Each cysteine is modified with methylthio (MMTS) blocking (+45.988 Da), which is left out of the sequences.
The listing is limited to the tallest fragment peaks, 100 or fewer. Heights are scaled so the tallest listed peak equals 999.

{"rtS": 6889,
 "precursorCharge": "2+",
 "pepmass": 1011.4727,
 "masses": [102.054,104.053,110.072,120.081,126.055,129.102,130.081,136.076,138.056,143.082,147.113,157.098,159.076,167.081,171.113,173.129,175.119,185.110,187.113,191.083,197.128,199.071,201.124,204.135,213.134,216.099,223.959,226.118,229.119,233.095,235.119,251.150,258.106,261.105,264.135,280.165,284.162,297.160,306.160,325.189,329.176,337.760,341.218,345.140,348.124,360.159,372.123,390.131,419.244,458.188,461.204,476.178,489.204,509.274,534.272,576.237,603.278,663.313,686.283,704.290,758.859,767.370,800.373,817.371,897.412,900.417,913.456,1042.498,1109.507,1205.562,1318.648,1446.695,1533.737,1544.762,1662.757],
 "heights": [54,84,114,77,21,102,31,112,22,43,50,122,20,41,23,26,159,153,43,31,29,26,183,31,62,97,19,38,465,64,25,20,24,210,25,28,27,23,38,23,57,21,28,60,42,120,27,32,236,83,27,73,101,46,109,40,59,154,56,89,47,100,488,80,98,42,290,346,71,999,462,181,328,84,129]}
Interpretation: VEMESQIYEIHEDLMR
Confidence in the match: 99%
Modifications: none
Mass error: +3.7 ppm
Bond coverage: 14 of 15
Protein: Hexokinase-2 (HK2, A0A8V0ZAR2)
Position in protein: 438-453
Protein's organism: Gallus gallus
Observed mass: 2020.931 Da
Fragment assignments:
ion	m/z
imm E	102.054
imm M	104.053
imm H	110.072
imm Y	136.076
y1	175.119
a2	201.124
internal SQ	216.099
b2	229.119
internal IH	251.150
y2	306.160
internal ESQ	345.140
internal MES	348.124
b3	360.159
internal EME-H2O	372.123
internal EME	390.131
y3	419.244
a4	461.204
internal MESQ	476.178
b4	489.204
y4	534.272
b5	576.237
y9²⁺	603.278
y5	663.313
b6-H2O	686.283
b6	704.290
y12-NH3²⁺	758.859
y12²⁺	767.370
y6	800.373
b7	817.371
y14²⁺	897.412
y7	913.456
y8	1042.498
y9	1205.562
y10	1318.648
y11	1446.695
y12	1533.737

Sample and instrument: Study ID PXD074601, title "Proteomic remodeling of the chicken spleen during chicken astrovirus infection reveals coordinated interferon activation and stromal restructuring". The sample analysed here came from Gallus gallus. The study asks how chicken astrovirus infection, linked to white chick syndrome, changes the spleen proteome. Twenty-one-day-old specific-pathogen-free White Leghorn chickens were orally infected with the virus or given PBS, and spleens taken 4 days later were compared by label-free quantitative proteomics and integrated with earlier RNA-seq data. Conditions of this sample: strain: specific-pathogen-free White Leghorn; material: spleen; time: 4 days post-infection. Proteolysis: trypsin. The peptides were measured on Q Exactive.